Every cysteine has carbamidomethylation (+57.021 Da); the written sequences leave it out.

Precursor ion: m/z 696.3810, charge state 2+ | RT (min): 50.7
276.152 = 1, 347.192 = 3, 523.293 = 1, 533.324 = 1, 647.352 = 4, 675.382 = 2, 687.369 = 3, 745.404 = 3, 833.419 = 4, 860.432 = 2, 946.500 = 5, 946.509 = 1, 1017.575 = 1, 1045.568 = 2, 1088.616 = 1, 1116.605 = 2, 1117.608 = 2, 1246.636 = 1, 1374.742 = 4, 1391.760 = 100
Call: RLYVN[+0.9840]GELVAEK
Conf.: 99%
Modifications: deamidation on N5
Formula: C62H102N16O20
Monoisotopic mass: 1390.7456 Da
Precursor mass error: +1.3 ppm
Intensity explained: 93%
Cleavages seen: 6 of 11
Order not fixed by the main ion series: R1-V4, G6-E7, E11-K12
Fragment matches: 276.152 [y2]; 347.192 [y3]; 523.293 [b9^2]; 647.352 [b5]; 687.369 [prec-H2O^2]; 745.404 [y7]; 833.419 [b7]; 860.432 [y8]; 946.500 [b8]; 1017.575 [a9]; 1045.568 [b9]; 1088.616 [a10]; 1116.605 [b10]; 1117.608 [b10 13C]; 1391.760 [prec]

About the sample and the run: The peptides come from proteins digested with trypsin. For these measurements the instrument was timsTOF HT.